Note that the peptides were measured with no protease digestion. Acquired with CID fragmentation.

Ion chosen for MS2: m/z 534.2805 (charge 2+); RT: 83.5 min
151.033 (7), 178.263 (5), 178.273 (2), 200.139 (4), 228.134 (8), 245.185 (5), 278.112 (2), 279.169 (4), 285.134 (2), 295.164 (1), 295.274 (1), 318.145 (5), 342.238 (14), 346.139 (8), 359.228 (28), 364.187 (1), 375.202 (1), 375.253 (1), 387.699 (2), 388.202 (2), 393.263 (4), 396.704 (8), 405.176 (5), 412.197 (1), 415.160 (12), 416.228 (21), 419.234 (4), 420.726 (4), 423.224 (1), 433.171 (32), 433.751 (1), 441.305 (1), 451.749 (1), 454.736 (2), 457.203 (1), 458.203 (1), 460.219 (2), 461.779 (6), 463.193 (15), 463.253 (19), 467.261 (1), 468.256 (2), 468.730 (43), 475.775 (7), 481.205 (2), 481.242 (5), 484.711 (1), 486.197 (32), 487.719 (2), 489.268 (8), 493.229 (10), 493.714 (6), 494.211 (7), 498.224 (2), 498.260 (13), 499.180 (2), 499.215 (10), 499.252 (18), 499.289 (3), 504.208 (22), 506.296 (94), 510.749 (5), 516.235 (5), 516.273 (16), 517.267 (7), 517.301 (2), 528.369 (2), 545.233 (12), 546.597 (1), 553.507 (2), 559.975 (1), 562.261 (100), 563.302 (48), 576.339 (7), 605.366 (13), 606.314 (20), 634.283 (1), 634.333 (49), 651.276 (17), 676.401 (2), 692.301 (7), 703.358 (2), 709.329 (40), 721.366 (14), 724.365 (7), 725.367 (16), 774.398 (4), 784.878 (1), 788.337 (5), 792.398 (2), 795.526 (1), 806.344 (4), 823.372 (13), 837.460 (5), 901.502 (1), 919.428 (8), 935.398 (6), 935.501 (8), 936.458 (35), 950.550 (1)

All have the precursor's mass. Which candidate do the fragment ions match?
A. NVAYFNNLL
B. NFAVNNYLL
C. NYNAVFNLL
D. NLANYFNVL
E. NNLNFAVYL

Chosen: C (NYNAVFNLL).

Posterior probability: 0.99
What each peak is: y2+ at 245.185, b2+ at 278.112, y3+ at 359.228, int. FNL at 375.202, b4+ at 463.193, y4-NH3+ at 489.268, y4+ at 506.296, b5-NH3+ at 545.233, b5+ at 562.261, y5+ at 605.366, y6+ at 676.401, b6-NH3+ at 692.301, b6+ at 709.329, b7-NH3+ at 806.344, b7+ at 823.372, b8-NH3+ at 919.428, b8+ at 936.458
Likely interfering peptide: SYIELPAYL/2 at m/z 534.78, with y2+ at 295.164, b3+ at 364.187, y4+ at 463.253, b4+ at 493.229, y5+ at 576.339, b5+ at 606.314, b7+ at 774.398